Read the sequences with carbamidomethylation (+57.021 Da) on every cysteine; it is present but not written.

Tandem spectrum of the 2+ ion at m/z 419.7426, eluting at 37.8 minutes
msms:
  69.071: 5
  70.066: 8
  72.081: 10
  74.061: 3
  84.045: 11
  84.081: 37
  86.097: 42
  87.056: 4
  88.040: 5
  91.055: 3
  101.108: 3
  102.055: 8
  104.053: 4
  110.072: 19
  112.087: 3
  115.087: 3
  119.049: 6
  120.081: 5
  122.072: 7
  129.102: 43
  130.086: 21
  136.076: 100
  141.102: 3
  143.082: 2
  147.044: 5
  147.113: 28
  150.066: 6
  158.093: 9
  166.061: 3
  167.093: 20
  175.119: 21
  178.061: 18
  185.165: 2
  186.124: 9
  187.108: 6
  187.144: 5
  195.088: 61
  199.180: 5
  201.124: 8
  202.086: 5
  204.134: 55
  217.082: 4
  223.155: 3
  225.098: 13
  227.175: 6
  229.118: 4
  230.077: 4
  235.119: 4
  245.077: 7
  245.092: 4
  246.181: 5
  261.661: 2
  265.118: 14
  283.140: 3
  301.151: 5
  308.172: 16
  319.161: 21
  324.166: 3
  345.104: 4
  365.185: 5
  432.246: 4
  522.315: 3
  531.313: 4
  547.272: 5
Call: GHILVDGK [95%]
Modified residues: none | Error: -0.2 ppm | Intensity explained: 54% | Cleavages seen: 5 of 7 | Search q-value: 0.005 | Source protein: Small ribosomal subunit protein uS4 (rpsD, P66562) | Residues: 117-124 | Protein's organism: Staphylococcus aureus | Termini: one end was not made by the enzyme | Order not fixed by the main ion series: G1-H2, L4-V5
Identified fragments: 72.08 [immonium V], 84.08 [immonium K-17], 86.10 [immonium L/I], 88.04 [immonium D], 101.11 [immonium K], 110.07 [immonium H], 129.10 [y1-18], 130.09 [y1-17], 147.11 [y1], 167.09 [a2], 186.12 [y2-18], 187.11 [y2-17], 195.09 [b2], 199.18 [IL-28 internal], 204.13 [y2], 227.18 [IL internal], 301.15 [y3-18], 308.17 [b3], 319.16 [y3], 531.31 [y5]

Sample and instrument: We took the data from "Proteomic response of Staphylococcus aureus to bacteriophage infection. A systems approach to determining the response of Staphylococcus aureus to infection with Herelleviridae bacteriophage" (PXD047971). Material from Staphylococcus aureus was analysed. Sample conditions: strain: SA191REV (sequence type 239); material: cells; medium: LB. Proteolysis: trypsin. The peptides were measured on Q Exactive HF.